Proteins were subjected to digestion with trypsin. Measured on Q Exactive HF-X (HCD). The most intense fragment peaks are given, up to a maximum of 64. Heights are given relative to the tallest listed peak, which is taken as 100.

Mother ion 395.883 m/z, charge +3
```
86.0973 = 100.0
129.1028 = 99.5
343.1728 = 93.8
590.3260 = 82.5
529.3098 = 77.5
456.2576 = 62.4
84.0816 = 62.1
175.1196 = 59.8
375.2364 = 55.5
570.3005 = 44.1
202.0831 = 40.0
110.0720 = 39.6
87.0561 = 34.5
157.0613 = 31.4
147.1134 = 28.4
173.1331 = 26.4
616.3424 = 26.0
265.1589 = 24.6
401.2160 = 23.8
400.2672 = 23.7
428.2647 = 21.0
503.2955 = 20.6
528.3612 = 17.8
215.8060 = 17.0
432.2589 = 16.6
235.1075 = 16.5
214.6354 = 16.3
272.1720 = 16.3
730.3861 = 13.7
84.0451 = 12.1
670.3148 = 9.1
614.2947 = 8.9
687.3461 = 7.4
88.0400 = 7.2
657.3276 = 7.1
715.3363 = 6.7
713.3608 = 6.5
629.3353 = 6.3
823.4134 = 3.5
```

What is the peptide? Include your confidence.
RDAINSPERK 99%

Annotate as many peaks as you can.
147.1134 y1 +K, 432.2589 y3 +ER, 529.3098 y4 +P, 265.1589 y4++, 616.3424 y5 +S, 730.3861 y6 +N, 343.1728 b3 +RDA, 456.2576 b4 +I, 570.3005 b5 +N, 657.3276 b6 +S, 129.1028 y1-H2O, 713.3608 y6-NH3, 428.2647 a4, 629.3353 a6, 84.0451 Imm-E-H2O, 84.0816 Imm-K-NH3, 86.0973 Imm-L/I, 87.0561 Imm-N, 88.0400 Imm-D

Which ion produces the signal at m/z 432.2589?
For m/z 432.2589, the assignment is y3: the last 3 residues (ERK), charge 1+.

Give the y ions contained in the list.
y1, y3, y4, y5 and y6.

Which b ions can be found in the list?
b3, b4, b5 and b6.